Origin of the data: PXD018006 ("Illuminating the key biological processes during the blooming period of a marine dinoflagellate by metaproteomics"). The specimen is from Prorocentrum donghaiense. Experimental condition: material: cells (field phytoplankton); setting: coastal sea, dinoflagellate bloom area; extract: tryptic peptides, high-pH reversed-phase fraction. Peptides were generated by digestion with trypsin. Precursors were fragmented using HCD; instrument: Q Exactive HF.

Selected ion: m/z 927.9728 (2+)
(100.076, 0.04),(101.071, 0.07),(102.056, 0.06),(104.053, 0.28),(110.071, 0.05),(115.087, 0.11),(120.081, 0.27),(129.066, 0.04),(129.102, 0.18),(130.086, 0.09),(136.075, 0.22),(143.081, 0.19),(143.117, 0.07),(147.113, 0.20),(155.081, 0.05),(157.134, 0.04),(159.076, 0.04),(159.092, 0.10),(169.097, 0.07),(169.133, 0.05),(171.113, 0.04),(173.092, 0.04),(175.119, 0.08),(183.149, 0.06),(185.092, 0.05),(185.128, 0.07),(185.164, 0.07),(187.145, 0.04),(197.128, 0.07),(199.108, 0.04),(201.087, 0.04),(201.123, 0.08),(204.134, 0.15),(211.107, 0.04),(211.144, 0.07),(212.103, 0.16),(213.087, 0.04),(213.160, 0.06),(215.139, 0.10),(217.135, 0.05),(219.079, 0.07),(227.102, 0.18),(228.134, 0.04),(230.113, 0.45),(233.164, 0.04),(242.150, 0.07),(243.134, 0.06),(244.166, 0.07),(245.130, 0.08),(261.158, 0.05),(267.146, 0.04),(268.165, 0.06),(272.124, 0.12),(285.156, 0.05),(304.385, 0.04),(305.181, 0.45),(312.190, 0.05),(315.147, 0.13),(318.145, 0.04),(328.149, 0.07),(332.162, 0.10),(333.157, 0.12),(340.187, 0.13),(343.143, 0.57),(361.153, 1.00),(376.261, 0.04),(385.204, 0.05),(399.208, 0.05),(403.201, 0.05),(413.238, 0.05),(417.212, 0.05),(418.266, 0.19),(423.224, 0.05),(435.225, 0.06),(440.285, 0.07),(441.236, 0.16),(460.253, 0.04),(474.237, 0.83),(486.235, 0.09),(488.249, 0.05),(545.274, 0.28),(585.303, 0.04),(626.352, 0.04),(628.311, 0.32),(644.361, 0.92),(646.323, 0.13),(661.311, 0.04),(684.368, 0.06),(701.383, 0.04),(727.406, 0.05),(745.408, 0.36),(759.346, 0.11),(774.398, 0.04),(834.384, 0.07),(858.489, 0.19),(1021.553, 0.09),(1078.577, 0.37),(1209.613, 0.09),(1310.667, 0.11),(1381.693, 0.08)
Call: [Carbamyl]-VSMLATMGYITPEITGK
How sure: 0.45
Competing matches: [Carbamyl]-VSMLATMGYITPELTGK [0.45]
I/L variants: identical fragment masses.
Observed mass: 1853.931 Da
Labelled peaks for the first candidate: imm E 102.056, imm M 104.053, a1 115.087, y1-18 129.102, y1-17 130.086, imm Y 136.075, b1 143.081, y1 147.113, int(AT-18) 155.081, int(LA-28) 157.134, int(TG) 159.076, int(TP-28) 171.113, int(AT) 173.092, int(LA) 185.128, int(IT-28) 187.145, int(IT-18) 197.128, int(TP) 199.108, y2 204.134, b2-18 212.103, int(IT) 215.139, int(ML-28) 217.135, int(SM) 219.079, int(PE) 227.102, b2 230.113, int(EI) 243.134, int(ML) 245.130, y3 305.181, int(ITP) 312.190, int(TPE) 328.149, int(SML) 332.162, a3 333.157, int(PEI) 340.187, b3-18 343.143, b3 361.153, int(SMLA) 403.201, y4 418.266, int(GYIT) 435.225, int(ITPE) 441.236, b4 474.237, b5 545.274, y6-18 626.352, b6-18 628.311, y6 644.361, b6 646.323, y7 745.408, b7-18 759.346, b8 834.384, y8 858.489, y9 1021.553, y10 1078.577, y11 1209.613, y12 1310.667, y13 1381.693